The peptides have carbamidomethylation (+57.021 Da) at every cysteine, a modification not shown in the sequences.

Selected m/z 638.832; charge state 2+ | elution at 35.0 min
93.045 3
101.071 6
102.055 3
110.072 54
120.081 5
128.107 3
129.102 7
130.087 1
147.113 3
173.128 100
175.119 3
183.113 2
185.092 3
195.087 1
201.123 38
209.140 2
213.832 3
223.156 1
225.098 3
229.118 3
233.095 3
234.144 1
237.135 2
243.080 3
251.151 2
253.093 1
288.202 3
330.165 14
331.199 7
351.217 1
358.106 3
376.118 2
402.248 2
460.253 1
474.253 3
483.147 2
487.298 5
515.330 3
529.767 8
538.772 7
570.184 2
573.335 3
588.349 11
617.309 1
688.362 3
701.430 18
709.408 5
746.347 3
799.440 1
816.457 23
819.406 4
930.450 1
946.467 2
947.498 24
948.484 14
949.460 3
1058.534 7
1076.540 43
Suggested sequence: TVEMDLTRPSK (0.99)
Explained intensity: 70%
Protein's organism: Dreissena polymorpha
What each peak is:
* 173.13 = a2
* 1076.54 = y9
* 201.12 = b2
* 947.50 = y8
* 816.46 = y7
* 701.43 = y6
* 330.17 = b3
* 588.35 = y5
* 529.77 = y9-H2O^2
* 538.77 = y9^2
* 1058.53 = y9-H2O
* 129.10 = y1-H2O
* 331.20 = y3
* 487.30 = y4
* 229.12 = internal VE
* 358.11 = internal EMD-H2O
* 474.25 = y8^2
* 102.06 = immonium E
* 147.11 = y1
* 185.09 = internal PS
* 376.12 = internal EMD
* 946.47 = b8
* 183.11 = b2-H2O
* 130.09 = y1-NH3
* 234.14 = y2
* 351.22 = y6^2

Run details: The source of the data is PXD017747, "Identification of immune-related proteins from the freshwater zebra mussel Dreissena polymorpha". The sample was sourced from Dreissena polymorpha. Digestion was done with trypsin. The peptides were measured on Q Exactive HF.